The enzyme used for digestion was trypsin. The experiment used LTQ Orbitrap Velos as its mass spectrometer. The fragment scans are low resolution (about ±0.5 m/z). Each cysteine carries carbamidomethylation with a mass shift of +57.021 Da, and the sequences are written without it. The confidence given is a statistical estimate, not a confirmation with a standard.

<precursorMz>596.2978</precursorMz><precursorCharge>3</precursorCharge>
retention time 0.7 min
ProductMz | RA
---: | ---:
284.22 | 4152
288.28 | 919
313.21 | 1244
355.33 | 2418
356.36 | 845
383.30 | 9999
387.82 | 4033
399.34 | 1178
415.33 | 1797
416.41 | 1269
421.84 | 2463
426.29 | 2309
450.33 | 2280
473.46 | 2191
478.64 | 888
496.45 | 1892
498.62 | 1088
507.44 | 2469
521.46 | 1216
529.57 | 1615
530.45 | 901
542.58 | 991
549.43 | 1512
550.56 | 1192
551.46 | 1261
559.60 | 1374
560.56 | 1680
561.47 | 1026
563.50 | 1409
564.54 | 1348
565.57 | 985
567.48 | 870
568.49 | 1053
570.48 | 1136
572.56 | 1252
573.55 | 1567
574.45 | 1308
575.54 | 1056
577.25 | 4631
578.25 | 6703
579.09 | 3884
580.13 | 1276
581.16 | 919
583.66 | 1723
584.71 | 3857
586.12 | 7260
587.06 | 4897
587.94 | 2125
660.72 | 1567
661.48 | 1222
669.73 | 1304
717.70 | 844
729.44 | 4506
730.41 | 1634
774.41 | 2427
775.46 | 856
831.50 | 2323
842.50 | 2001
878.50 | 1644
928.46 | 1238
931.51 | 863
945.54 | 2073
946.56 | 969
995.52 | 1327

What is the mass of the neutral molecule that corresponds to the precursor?
The expression (m/z − 1.00728) × 3 evaluates to 1785.872 Da.

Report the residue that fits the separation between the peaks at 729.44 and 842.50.
They sit 113.06 apart, and that matches leucine or isoleucine (L/I) (residue mass 113.08).

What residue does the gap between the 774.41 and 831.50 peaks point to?
Between the peaks lies a gap of 57.09, matching glycine (G), for which the residue mass is 57.02.

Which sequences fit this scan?
RENESLLNGPQVDTSK, 0.99

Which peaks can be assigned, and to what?
586.12 is y11^2+ | 729.44 is b6 | 387.82 is y7^2+ | 507.44 is b9^2+ | 421.84 is b7^2+ | 774.41 is y7 | 831.50 is y8 | 450.33 is y4 | 473.46 is y9^2+ | 945.54 is y9 | 842.50 is b7 | 730.41 is b6 13C | 549.43 is y5 | 995.52 is b9-H2O | 946.56 is y9 13C | 775.46 is y7 13C

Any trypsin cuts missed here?
Cleavage was missed after R1, for a total of 1.

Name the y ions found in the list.
y4, y5, y7, y8, y9 and y11.